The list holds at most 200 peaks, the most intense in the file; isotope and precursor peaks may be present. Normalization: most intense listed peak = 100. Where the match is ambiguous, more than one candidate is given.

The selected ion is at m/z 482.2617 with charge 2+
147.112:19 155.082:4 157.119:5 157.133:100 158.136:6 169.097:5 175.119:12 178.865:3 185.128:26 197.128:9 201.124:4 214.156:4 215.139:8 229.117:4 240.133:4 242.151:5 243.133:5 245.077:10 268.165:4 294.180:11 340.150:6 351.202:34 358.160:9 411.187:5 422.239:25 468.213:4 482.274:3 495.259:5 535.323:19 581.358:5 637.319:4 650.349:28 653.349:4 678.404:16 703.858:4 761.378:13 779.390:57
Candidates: {"ALEDLAGFK": "toss-up", "AIEDLAGFK": "toss-up"}
Precursor neutral mass: 962.509 Da
Peaks accounted for, assuming the first: {"147.112": "y1", "294.180": "y2", "351.202": "y3", "422.239": "y4", "535.323": "y5", "268.165": "y5++", "650.349": "y6", "779.390": "y7", "185.128": "b2", "761.378": "y7-H2O", "411.187": "b4-H2O", "157.133": "a2", "201.124": "internal DL-CO", "215.139": "internal LE-CO", "229.117": "internal DL", "242.151": "internal LAG", "243.133": "internal LE", "245.077": "internal ED", "340.150": "internal LED-H2O", "358.160": "internal LED", "158.136": "a2 isotope"}

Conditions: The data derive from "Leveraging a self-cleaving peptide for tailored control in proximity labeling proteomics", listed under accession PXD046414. The biological material was derived from Homo sapiens. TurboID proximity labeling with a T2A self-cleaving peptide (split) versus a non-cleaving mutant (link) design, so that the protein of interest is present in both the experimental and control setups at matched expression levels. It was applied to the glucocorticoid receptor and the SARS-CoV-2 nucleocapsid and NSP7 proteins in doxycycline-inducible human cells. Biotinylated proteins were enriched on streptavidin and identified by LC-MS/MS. Recorded for this sample: material: cells; extract: streptavidin pull-down of biotinylated proteins. Enzyme: trypsin. For these measurements the instrument was Q Exactive HF. Processing: isotope clusters collapsed and converted to charge 1; other peaks left as measured.